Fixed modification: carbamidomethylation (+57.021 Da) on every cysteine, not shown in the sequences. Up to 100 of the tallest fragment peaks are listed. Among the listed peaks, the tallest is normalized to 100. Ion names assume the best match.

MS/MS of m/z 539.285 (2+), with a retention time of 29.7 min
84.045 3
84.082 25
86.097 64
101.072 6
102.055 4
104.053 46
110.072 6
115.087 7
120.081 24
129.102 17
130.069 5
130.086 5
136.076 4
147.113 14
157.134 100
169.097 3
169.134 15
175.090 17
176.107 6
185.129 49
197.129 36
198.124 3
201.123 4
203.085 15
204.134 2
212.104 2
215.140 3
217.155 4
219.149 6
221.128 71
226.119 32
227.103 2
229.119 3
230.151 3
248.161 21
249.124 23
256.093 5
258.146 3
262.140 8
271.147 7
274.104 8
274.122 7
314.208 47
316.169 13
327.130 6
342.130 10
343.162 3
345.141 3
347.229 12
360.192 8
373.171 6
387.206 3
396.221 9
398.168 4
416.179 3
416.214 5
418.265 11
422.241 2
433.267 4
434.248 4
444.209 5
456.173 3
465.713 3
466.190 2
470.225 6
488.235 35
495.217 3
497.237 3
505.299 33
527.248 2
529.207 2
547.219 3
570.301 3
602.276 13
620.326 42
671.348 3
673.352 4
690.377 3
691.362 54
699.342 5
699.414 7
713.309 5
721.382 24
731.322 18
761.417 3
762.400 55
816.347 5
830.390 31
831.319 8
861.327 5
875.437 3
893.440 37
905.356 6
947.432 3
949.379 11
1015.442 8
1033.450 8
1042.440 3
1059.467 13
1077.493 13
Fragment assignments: 147.113 y1 +K, 248.161 y2 +T, 347.229 y3 +V, 418.265 y4 +A, 505.299 y5 +S, 620.326 y6 +N[+0.9840], 691.362 y7 +A, 762.400 y8 +A, 893.440 y9 +M, 185.129 b2 +AI, 316.169 b3 +M, 387.206 b4 +A, 129.102 y1-H2O, 130.086 y1-NH3, 230.151 y2-H2O, 673.352 y7-H2O, 875.437 y9-H2O, 157.134 a2, 175.090 int(MA-CO), 201.123 int(VT), 203.085 int(MA), 256.093 int(AN[+0.9840]S-H2O), 258.146 int(SAV), 274.104 int(AN[+0.9840]S), 274.122 int(MAA), 345.141 int(AAN[+0.9840]S), 373.171 int(N[+0.9840]SAV), 84.082 immonium K-NH3, 86.097 immonium L/I, 104.053 immonium M
Plausible peptides:
- AIMAAN[+0.9840]SAVTK | 0.99
PTMs: deamidation on N6 | Elemental formula: C45H80N12O16S | Intensity explained: 51% | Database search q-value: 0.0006 | Neutral mass: 1076.555 Da | Residues the ladder does not order: A1-I2

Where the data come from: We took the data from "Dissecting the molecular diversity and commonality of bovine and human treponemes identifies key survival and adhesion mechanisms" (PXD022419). Recorded for this sample: organism: Treponema phagedenis; material: cell pellet. The digesting enzyme was trypsin. Acquisition instrument: Q Exactive.